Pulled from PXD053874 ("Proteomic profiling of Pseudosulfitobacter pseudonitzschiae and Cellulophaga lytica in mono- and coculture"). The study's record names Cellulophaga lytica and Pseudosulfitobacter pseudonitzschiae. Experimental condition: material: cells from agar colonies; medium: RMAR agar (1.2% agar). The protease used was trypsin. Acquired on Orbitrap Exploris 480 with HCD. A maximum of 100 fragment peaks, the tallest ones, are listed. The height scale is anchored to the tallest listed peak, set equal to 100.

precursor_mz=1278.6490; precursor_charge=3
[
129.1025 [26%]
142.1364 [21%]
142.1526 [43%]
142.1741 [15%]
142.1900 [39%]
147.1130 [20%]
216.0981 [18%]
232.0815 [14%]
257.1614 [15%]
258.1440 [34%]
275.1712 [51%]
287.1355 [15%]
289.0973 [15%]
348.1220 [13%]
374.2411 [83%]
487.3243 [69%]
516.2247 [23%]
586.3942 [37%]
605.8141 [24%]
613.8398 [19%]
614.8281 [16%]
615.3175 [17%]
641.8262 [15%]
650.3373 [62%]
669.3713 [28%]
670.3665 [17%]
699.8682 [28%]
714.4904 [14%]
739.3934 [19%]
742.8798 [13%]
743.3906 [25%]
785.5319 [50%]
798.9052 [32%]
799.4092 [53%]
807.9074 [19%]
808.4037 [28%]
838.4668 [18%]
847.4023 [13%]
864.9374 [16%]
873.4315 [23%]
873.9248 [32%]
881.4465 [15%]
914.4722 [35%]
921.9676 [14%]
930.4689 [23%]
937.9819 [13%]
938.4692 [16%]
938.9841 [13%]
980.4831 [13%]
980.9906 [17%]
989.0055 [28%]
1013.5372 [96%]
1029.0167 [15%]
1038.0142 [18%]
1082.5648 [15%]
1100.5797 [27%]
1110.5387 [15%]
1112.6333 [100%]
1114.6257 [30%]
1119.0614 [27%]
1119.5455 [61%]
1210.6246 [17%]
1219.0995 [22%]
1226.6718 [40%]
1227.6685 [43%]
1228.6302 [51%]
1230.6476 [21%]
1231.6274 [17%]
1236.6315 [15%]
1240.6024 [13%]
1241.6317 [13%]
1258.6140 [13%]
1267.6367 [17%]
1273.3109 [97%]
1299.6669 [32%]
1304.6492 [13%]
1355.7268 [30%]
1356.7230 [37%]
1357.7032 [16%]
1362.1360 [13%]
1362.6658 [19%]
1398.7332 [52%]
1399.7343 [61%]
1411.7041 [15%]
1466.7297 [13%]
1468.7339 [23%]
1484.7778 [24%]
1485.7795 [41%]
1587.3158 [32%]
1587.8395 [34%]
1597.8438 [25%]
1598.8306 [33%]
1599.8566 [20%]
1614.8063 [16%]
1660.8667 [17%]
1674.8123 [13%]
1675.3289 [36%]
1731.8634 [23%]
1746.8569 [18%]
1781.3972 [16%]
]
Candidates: {"LGNREVSSAVSQAVSEMLTNYLEENPDDAKVIVQK": 0.99}
Modifications: none | Theoretical neutral mass: 3832.9153 Da | Precursor error: +2.6 ppm | Matched intensity: 62% | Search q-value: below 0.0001 | Protein match: DNA gyrase subunit B (gyrB, F0RGC0) | Precursor neutral mass: 3832.925 Da | Order not fixed by the main ion series: L1-V6, S7-A9, L18-T19, N20-Y21, P26-D28
Labelled peaks:
- 129.1025: y(1)-H2O
- 147.1130: y(1)
- 216.0981: int SQ
- 257.1614: a(3)
- 258.1440: y(2)-NH3
- 275.1712: y(2)
- 287.1355: int SQA
- 348.1220: int SEM
- 374.2411: y(3)
- 487.3243: y(4)
- 586.3942: y(5)
- 605.8141: b(12)-H2O++
- 613.8398: y(11)++
- 614.8281: b(12)++
- 641.8262: b(13)-NH3++
- 650.3373: b(13)++
- 669.3713: b(6)
- 699.8682: b(14)++
- 714.4904: y(6)
- 742.8798: y(13)++
- 743.3906: b(15)++
- 785.5319: y(7)
- 798.9052: b(16)-H2O++
- 799.4092: b(16)-H2O++ M+1
- 807.9074: b(16)++
- 808.4037: b(16)++ M+1
- 873.4315: b(17)++
- 914.4722: b(9)
- 937.9819: y(16)++
- 980.4831: b(19)++
- 980.9906: b(19)++ M+1
- 1013.5372: b(10)
- 1029.0167: b(20)-NH3++
- 1082.5648: b(11)-H2O
- 1100.5797: b(11)
- 1110.5387: b(21)-NH3++
- 1112.6333: y(10)
- 1119.0614: b(21)++
- 1210.6246: b(12)-H2O
- 1226.6718: y(11)
- 1227.6685: y(11) M+1
- 1228.6302: b(12)
- 1299.6669: b(13)
- 1304.6492: b(24)++
- 1355.7268: y(12)
- 1356.7230: y(12) M+1
- 1398.7332: b(14)
- 1399.7343: b(14) M+1
- 1466.7297: y(13)-H2O
- 1468.7339: b(15)-NH3
- 1484.7778: y(13)
- 1485.7795: b(15)
- 1597.8438: y(14)
- 1614.8063: b(16)